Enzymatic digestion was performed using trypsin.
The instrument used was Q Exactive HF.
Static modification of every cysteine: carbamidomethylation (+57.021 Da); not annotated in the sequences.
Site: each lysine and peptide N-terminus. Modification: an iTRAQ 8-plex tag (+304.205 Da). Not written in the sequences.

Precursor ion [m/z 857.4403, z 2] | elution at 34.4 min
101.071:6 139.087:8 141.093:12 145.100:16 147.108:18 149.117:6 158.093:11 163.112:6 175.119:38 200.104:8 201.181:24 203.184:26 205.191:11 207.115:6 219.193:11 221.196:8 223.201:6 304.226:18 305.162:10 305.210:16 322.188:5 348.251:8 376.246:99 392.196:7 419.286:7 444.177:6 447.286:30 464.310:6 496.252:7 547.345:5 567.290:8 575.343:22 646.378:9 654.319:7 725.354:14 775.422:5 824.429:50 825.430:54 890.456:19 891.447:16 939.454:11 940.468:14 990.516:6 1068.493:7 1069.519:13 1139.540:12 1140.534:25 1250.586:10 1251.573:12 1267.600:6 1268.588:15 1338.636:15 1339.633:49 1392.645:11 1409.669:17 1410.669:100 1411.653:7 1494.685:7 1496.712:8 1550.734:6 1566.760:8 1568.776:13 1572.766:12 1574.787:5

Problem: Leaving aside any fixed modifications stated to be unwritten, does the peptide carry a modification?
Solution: None.

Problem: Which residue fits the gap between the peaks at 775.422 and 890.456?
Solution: Taking the difference yields 115.034, in agreement with aspartate (D), residue mass 115.027.

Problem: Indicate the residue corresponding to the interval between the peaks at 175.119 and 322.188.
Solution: That is a gap of 147.069, so it matches phenylalanine (F) (residue mass 147.068).

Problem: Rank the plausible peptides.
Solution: AAQAEDVASASSFR
How sure: confident, 99%

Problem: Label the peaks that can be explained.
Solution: b1 376.246, y8 824.429, y1 175.119, b2 447.286, b3 575.343, b6 890.456, whole tag 305.210, y13 1338.636, y7 725.354, y11 1139.540, y1-NH3 158.093, y9 939.454, y12-NH3 1250.586, y2-NH3 305.162, b4 646.378, a1 348.251, y5 567.290, int(AQ) 200.104, y10 1068.493, y3-NH3 392.196, y6 654.319, y4 496.252, a2 419.286, y12 1267.600, imm(Q) 101.071, a3 547.345, y2 322.188, b5 775.422

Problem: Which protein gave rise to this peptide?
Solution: Aminopeptidase B (RNPEP, A0A452FFA7), residues 44 to 57.

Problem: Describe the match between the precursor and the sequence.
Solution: The mass error is +1.4 ppm, as the calculated m/z is 857.4391.

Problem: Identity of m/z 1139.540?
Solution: That's y11 at m/z 1139.540, in other words the last 11 residues (AEDVASASSFR), charge 1+.

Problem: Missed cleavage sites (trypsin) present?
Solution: None present.